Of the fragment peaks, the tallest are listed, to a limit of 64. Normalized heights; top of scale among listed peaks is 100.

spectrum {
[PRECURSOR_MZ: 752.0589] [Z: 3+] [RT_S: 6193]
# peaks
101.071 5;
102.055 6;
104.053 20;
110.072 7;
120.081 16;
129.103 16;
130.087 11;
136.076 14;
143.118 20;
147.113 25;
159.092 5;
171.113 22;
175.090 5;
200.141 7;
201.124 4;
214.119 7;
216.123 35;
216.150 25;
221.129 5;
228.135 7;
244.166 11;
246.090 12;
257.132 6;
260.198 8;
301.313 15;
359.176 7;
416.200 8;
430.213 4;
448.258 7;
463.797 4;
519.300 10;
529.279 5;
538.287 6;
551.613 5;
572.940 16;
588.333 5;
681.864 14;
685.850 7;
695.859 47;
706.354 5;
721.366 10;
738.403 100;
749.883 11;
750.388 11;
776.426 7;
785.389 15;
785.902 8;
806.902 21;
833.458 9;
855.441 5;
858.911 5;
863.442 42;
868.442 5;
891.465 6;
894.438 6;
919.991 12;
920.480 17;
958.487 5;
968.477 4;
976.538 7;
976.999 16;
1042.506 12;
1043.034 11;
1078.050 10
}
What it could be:
1) VAMNILNSGRFSMGSAVAGMLK 90%
Modifications: none
Chemical formula: C96H164N28O28S3
Calculated mass: 2253.1432 Da
Protein: Complex I assembly factor ACAD9, mitochondrial (Acad9, Q8JZN5)
Location: 299-320
Species: Mus musculus
Annotated peaks:
M immonium 104.05
F immonium 120.08
y1-18 129.10
y1-17 130.09
a2 143.12
y1 147.11
b2 171.11
NI-28 internal 200.14
y4-17(2+) 216.12
NI internal 228.14
MN internal 246.09
y2 260.20
MNI internal 359.18
b4 416.20
AMNI internal 430.21
y4 448.26
y5 519.30
b5 529.28
y14(2+) 706.35
b7-18 738.40
y15(2+) 749.88
y15(2+) isotope 750.39
y8 776.43
y16(2+) 806.90
y9 833.46
y17(2+) 863.44
b17(2+) 868.44
y18(2+) 919.99
y19-17(2+) 968.48
y19(2+) 977.00
y20(2+) 1042.51
y21(2+) 1078.05

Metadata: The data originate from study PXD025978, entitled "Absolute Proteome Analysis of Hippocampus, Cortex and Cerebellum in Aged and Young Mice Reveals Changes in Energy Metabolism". The sample comes from Mus musculus. Recorded for this sample: strain: C57BL/10J; extract: SDS lysate, MED FASP LysC and trypsin digest. Protease: trypsin. Precursors were fragmented using HCD; instrument: Q Exactive HF.